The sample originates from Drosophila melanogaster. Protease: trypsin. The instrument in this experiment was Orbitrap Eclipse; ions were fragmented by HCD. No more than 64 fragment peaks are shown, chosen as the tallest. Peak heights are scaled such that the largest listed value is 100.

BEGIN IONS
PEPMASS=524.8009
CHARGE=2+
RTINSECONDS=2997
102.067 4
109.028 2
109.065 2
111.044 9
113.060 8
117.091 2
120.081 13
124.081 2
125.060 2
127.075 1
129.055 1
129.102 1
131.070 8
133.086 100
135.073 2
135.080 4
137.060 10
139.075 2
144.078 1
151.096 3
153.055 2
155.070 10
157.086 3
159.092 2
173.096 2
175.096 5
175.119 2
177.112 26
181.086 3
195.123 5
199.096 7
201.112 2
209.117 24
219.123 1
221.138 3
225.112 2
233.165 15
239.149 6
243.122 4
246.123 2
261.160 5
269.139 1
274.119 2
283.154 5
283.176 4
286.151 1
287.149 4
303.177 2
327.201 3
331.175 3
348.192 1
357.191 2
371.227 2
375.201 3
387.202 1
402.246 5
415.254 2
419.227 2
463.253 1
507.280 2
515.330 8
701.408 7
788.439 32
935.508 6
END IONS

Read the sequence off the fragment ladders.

The uncharged mass of the precursor at m/z 524.8009 (2+) is 1047.587 Da.

We read the y series from the C-terminus, starting from water plus a proton (19.018):
y1 175.119: +156.101 = R
y2 303.177: +128.058 = Q
y3 402.246: +99.069 = V
y4 515.330: +113.084 = L/I
y5 701.408: +186.078 = W
y6 788.439: +87.031 = S
y7 935.508: +147.069 = F
The last y ion falls 113.09 short of MH+, which corresponds to L/I

b-ion series, N-terminus onward, starting at 1.007 (a proton):
b2 261.160: +260.153 = possibly F + L/I (order not shown)
b3 348.192: +87.032 = S

It matches LFSWLVQR, which is 1047.587 Da by calculation. Caveat: nothing in these steps tells L from I.

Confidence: 99%
Fragment annotation:
- 175.12: y(1)
- 303.18: y(2)
- 402.25: y(3)
- 515.33: y(4)
- 701.41: y(5)
- 788.44: y(6)
- 935.51: y(7)
- 261.16: b(2)
- 348.19: b(3)
- 286.15: y(2)-NH3
- 233.17: a(2)
- 387.20: SWL internal
- 120.08: immonium F
- 159.09: immonium W